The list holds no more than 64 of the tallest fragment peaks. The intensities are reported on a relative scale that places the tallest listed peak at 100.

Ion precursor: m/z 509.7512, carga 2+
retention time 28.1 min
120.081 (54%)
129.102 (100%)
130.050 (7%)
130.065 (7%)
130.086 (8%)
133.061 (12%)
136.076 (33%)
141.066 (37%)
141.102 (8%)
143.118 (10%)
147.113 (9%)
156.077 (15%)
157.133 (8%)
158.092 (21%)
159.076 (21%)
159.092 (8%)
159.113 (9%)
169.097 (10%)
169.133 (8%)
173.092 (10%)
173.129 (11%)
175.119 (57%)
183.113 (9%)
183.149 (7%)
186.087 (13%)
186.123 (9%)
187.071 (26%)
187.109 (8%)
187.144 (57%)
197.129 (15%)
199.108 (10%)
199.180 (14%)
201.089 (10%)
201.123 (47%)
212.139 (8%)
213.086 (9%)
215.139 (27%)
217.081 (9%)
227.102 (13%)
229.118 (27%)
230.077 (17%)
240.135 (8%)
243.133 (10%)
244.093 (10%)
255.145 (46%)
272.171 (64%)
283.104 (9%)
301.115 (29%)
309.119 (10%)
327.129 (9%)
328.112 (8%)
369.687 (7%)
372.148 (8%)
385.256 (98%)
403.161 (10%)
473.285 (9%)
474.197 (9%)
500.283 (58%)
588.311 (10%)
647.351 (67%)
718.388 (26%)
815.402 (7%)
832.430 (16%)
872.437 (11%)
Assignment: ADNAFDIPR 99%
Formula: C44H67N13O15
Calculated mass: 1017.4880 Da
Matched intensity: 53%
Bonds covered: 7 of 8
Source protein: Uncharacterized protein (AA0117_g6518, A0A177DJJ2)
Position in protein: 48-56
Cleavage: one end was not made by the enzyme
Residues whose order the peaks leave open: A1-D2
Matched peaks: 175.119 y(1), 272.171 y(2), 385.256 y(3), 500.283 y(4), 647.351 y(5), 718.388 y(6), 832.430 y(7), 187.071 b(2), 301.115 b(3), 372.148 b(4), 158.092 y(1)-NH3, 255.145 y(2)-NH3, 815.402 y(7)-NH3, 283.104 b(3)-H2O, 159.076 a(2), 186.087 internal NA, 201.123 internal DI-CO, 229.118 internal DI, 230.077 internal DN, 120.081 immonium F

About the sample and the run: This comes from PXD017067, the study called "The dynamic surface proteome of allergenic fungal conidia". Sample details: organism: Alternaria alternata; material: resting conidia. Digested with trypsin. These spectra were measured on Q Exactive.